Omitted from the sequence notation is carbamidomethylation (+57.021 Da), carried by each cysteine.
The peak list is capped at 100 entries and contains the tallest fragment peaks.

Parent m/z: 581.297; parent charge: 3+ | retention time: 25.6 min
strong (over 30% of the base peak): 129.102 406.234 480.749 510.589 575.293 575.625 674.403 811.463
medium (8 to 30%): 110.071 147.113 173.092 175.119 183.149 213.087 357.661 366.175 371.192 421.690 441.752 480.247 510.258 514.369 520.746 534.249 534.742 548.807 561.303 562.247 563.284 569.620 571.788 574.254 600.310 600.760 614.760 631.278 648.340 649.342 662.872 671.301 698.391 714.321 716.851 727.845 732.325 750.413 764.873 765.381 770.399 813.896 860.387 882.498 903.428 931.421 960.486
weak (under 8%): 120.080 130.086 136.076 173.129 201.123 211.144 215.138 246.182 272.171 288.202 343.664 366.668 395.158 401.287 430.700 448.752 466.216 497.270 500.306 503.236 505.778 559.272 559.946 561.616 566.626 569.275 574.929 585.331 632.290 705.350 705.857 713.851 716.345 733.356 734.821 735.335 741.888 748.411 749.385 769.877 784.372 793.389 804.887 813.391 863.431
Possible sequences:
#1 RDSGSAGTQAHCLLLR [high, 99%]
PTMs: only the fixed ones
Formula: C70H120N26O24S
Theoretical neutral mass: 1740.8690 Da
Bonds covered: 11 of 15
Peak annotations: imm H at 110.071, y1 at 175.119, y2 at 288.202, b8-18^2+ at 357.661, b8^2+ at 366.668, y3 at 401.287, y6^2+ at 406.234, b9-18^2+ at 421.690, b9^2+ at 430.700, y7^2+ at 441.752, b10^2+ at 466.216, y8-17^2+ at 497.270, y8^2+ at 505.778, y4 at 514.369, b11^2+ at 534.742, b6 at 574.254, parent-18^3+ at 575.293, parent-17^3+ at 575.625, b12^2+ at 614.760, b7 at 631.278, b13^2+ at 671.301, y5 at 674.403, b8-18 at 714.321, b14^2+ at 727.845, b8 at 732.325, y15^2+ at 793.389, y6 at 811.463, b9 at 860.387, y7 at 882.498, a10 at 903.428, b10 at 931.421

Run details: Sample conditions: run type: standard. Precursors were fragmented using HCD. The sample consists of synthetic peptides.